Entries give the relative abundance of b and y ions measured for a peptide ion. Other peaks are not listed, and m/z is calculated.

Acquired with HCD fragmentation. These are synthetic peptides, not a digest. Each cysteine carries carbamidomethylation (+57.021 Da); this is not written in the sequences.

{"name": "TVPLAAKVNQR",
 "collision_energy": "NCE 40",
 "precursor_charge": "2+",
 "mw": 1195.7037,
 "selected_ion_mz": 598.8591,
 "peakList": [[996.595, 624, "y(9)"], [899.542, 234, "y(8)"], [786.458, 957, "y(7)"], [715.421, 474, "y(6)"], [644.384, 318, "y(5)"], [516.289, 325, "y(4)"], [498.801, 999, "y(9)++"], [450.275, 327, "y(8)++"], [417.220, 147, "y(3)"], [393.733, 373, "y(7)++"], [358.214, 75, "y(6)++"], [322.696, 107, "y(5)++"], [303.178, 144, "y(2)"], [201.123, 386, "b(2)"], [175.119, 719, "y(1)"]]}

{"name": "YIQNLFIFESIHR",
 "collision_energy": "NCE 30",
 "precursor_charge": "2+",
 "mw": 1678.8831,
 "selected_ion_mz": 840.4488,
 "peakList": [[1403.743, 201, "y(11)"], [1275.684, 418, "y(10)"], [1161.641, 211, "y(9)"], [1048.557, 999, "y(8)"], [901.489, 579, "y(7)"], [788.405, 646, "y(6)"], [779.409, 36, "b(6)"], [702.375, 59, "y(11)++"], [641.337, 152, "y(5)"], [632.340, 135, "b(5)"], [524.782, 13, "y(8)++"], [519.256, 143, "b(4)"], [512.294, 198, "y(4)"], [425.262, 36, "y(3)"], [405.213, 112, "b(3)"], [312.178, 89, "y(2)"], [277.155, 148, "b(2)"], [175.119, 172, "y(1)"]]}

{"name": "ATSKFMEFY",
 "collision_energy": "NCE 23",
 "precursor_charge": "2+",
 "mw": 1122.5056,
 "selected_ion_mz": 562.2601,
 "peakList": [[1052.476, 48, "y(8)"], [951.428, 513, "y(7)"], [942.439, 893, "b(8)"], [864.396, 56, "y(6)"], [795.371, 999, "b(7)"], [736.301, 32, "y(5)"], [666.328, 155, "b(6)"], [589.233, 17, "y(4)"], [535.287, 46, "b(5)"], [526.742, 54, "y(8)++"], [476.218, 10, "y(7)++"], [471.723, 75, "b(8)++"], [458.192, 38, "y(3)"], [398.189, 55, "b(7)++"], [388.219, 34, "b(4)"], [329.150, 708, "y(2)"], [182.081, 970, "y(1)"], [173.092, 223, "b(2)"]]}

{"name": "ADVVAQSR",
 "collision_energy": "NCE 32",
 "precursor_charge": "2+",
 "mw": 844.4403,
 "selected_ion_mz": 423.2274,
 "peakList": [[774.410, 75, "y(7)"], [659.383, 316, "y(6)"], [560.315, 959, "y(5)"], [461.247, 999, "y(4)"], [390.210, 136, "y(3)"], [385.208, 11, "b(4)"], [286.140, 242, "b(3)"], [262.151, 62, "y(2)"], [187.071, 202, "b(2)"], [175.119, 159, "y(1)"]]}

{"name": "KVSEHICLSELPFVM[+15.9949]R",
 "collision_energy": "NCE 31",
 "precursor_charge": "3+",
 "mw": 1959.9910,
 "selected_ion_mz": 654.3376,
 "peakList": [[1296.662, 74, "b(11)"], [1267.617, 26, "y(10)"], [1183.578, 184, "b(10)"], [1107.587, 57, "y(9)"], [1054.535, 45, "b(9)"], [994.503, 178, "y(8)"], [967.503, 65, "b(8)"], [916.955, 21, "y(15)++"], [907.471, 86, "y(7)"], [867.421, 26, "y(14)++"], [854.419, 82, "b(7)"], [778.428, 129, "y(6)"], [759.384, 20, "y(12)++"], [694.388, 157, "b(6)"], [665.344, 999, "y(5)"], [648.834, 99, "b(11)++"], [592.292, 265, "b(10)++"], [581.304, 154, "b(5)"], [568.291, 100, "y(4)"], [527.771, 97, "b(9)++"], [484.255, 130, "b(8)++"], [427.713, 139, "b(7)++"], [421.223, 75, "y(3)"], [333.176, 397, "y(5)++"], [322.154, 21, "y(2)"], [175.119, 69, "y(1)"]]}

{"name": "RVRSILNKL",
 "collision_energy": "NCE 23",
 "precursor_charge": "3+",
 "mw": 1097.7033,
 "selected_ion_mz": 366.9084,
 "peakList": [[687.440, 4, "y(6)"], [499.310, 4, "b(4)"], [487.324, 18, "y(4)"], [484.312, 999, "b(8)++"], [471.808, 5, "y(8)++"], [420.264, 400, "b(7)++"], [374.240, 11, "y(3)"], [363.243, 166, "b(6)++"], [306.701, 37, "b(5)++"], [260.197, 30, "y(2)"], [256.177, 5, "b(2)"], [250.159, 17, "b(4)++"], [206.643, 20, "b(3)++"], [132.102, 163, "y(1)"]]}

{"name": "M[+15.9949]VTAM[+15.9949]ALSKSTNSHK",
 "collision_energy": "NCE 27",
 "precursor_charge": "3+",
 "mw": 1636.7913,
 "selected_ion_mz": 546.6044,
 "peakList": [[888.453, 39, "y(8)"], [801.421, 14, "y(7)"], [745.885, 116, "y(14)++"], [696.351, 999, "y(13)++"], [673.326, 50, "y(6)"], [645.827, 143, "y(12)++"], [610.309, 68, "y(11)++"], [536.791, 40, "y(10)++"], [444.730, 18, "y(8)++"], [348.159, 25, "b(3)"], [247.111, 134, "b(2)"], [147.113, 78, "y(1)"]]}

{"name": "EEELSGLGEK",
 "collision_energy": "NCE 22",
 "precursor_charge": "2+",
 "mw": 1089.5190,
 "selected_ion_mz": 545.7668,
 "peakList": [[832.441, 241, "y(8)"], [703.398, 291, "y(7)"], [590.314, 999, "y(6)"], [503.282, 439, "y(5)"], [446.261, 31, "y(4)"], [416.724, 94, "y(8)++"], [388.135, 71, "b(3)"], [352.203, 26, "y(7)++"], [333.177, 265, "y(3)"], [276.155, 22, "y(2)"], [259.092, 139, "b(2)"], [147.113, 96, "y(1)"]]}

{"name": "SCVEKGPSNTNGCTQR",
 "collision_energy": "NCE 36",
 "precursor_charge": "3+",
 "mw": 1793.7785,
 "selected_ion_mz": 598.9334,
 "peakList": [[1191.517, 457, "y(11)"], [1134.496, 204, "y(10)"], [836.368, 156, "y(7)"], [774.365, 144, "y(14)++"], [735.320, 877, "y(6)"], [660.310, 397, "y(12)++"], [621.277, 999, "y(5)"], [404.225, 152, "y(3)"], [248.070, 822, "b(2)"], [175.119, 128, "y(1)"]]}

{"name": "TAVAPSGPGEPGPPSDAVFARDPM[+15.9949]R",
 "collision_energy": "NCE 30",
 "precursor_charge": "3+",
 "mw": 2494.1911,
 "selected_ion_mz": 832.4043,
 "peakList": [[1734.833, 56, "b(19)"], [1112.526, 70, "y(22)++"], [1077.008, 687, "y(21)++"], [1028.481, 257, "y(20)++"], [984.965, 99, "y(19)++"], [956.455, 232, "y(18)++"], [908.441, 57, "y(7)"], [907.928, 82, "y(17)++"], [867.421, 30, "b(10)"], [814.896, 999, "y(15)++"], [766.370, 107, "y(14)++"], [738.378, 55, "b(9)"], [737.859, 64, "y(13)++"], [690.335, 23, "y(5)"], [689.333, 30, "y(12)++"], [584.304, 42, "b(7)"], [539.777, 69, "y(9)++"], [419.207, 550, "y(3)"], [343.198, 211, "b(4)"], [272.160, 633, "b(3)"], [175.119, 55, "y(1)"], [173.092, 398, "b(2)"]]}

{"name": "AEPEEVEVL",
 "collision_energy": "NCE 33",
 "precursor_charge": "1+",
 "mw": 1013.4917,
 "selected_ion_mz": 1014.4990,
 "peakList": [[883.404, 279, "b(8)"], [814.419, 366, "y(7)"], [784.336, 637, "b(7)"], [655.293, 999, "b(6)"], [556.225, 612, "b(5)"], [298.140, 175, "b(3)"], [231.170, 225, "y(2)"], [201.087, 239, "b(2)"]]}